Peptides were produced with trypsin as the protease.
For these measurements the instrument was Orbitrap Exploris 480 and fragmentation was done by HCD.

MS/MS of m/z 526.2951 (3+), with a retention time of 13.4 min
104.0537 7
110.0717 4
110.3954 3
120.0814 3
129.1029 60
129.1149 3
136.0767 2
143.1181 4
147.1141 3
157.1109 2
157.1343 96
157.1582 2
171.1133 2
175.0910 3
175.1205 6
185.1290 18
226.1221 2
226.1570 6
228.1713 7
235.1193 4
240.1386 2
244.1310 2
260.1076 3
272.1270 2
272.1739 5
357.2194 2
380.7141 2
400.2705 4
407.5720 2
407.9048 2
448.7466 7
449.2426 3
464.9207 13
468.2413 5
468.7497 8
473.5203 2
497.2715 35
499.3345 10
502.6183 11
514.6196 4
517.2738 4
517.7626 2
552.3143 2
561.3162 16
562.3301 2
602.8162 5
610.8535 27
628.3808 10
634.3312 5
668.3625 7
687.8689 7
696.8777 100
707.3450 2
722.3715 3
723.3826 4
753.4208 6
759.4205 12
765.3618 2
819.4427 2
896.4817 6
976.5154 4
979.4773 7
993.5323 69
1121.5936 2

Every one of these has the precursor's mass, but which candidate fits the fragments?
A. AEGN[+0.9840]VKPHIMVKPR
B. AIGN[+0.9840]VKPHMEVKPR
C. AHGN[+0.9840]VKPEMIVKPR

Pick B, AIGN[+0.9840]VKPHMEVKPR. How many b and y ions does each candidate match? 5 for A, 16 for B and 5 for C.

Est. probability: 0.99
Peak identities: {"y12++": 696.8777, "a2": 157.1343, "y8": 993.5323, "y8++": 497.2715, "y10++": 610.8535, "b2": 185.1290, "y9++": 561.3162, "y12+++": 464.9207, "y6": 759.4205, "y13+++": 502.6183, "y5": 628.3808, "y4": 499.3345, "y7++": 448.7466, "internal-VK": 228.1713, "y11++": 668.3625, "y12-H2O++": 687.8689, "Imm-M": 104.0537, "y13++": 753.4208, "internal-KP": 226.1570, "y1": 175.1205, "y7": 896.4817, "y2": 272.1739, "y3": 400.2705, "y8-NH3": 976.5154, "internal-IG-CO": 143.1181, "internal-PH": 235.1193, "Imm-H": 110.0717, "Imm-R": 129.1149, "internal-PHMEVK": 722.3715, "internal-IG": 171.1133, "y1-H2O": 157.1109, "y9-H2O++": 552.3143, "internal-GN[+0.9840]V": 272.1270}